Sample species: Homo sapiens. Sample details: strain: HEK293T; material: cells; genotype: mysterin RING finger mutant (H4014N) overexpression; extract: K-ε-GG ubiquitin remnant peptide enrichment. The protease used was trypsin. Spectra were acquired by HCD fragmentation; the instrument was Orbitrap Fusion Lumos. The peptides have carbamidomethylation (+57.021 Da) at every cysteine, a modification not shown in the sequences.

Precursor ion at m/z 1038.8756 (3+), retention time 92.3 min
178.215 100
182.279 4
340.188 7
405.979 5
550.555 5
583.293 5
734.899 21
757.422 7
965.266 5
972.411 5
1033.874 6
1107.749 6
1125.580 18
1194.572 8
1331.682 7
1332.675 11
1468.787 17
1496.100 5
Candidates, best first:
#1 LEPIPEWPPLASCGVPPFQK[GG]PLTSPSR (60%)
Marked peaks: b(3) at 340.188; y(12) 2+ at 734.899; y(7) at 757.422; y(20) 2+ at 1125.580; y(23) 2+ at 1331.682; y(12) at 1468.787